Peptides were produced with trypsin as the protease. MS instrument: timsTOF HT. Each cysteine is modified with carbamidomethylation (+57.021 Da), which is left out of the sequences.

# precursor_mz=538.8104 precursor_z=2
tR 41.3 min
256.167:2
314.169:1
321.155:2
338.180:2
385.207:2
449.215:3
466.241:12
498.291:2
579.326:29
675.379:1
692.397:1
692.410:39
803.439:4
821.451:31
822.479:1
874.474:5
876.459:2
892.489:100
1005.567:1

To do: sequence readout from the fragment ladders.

The 2+ precursor ion, m/z 538.8104, has neutral mass 1075.606 Da.

y series | from C-terminus | start H2O + H+ (19.018):
y2 338.180: +319.162 = possibly R + Y
y3 466.241: +128.061 = Q
y4 579.326: +113.085 = L/I
y5 692.410: +113.084 = L/I
y6 821.451: +129.041 = a gap consistent with E
y7 892.489: +71.038 = A
y8 1005.567: +113.078 = L/I
From the last y ion to the whole peptide (MH+): 71.05 = A

Starting from a proton (1.007), the b series reads from the N-terminus:
b? 256.167: +255.160 = possibly R + V
b? 385.207: +129.040 = a gap consistent with E
b? 498.291: +113.084 = L/I

Result: ALA[129.040]LLQ[319.162], incomplete where a mass is shown. L is written for L/I.

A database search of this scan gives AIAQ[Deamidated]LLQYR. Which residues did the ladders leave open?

129.040 Da is Q[Deamidated], whose residues add up to 129.043.
319.162 Da is YR, whose residues add up to 319.164.
Its calculated mass is 1075.603 Da, and the precursor gives 1075.606.

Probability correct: 99%
Identified fragments:
y7+	892.489
y5+	692.410
y6+	821.451
y4+	579.326
y3+	466.241
y3-NH3+	449.215
b4+	385.207
y2+	338.180
b5+	498.291
y2-NH3+	321.155
b3+	256.167
y5-NH3+	675.379
IAQ[Deamidated] internal	314.169
y8+	1005.567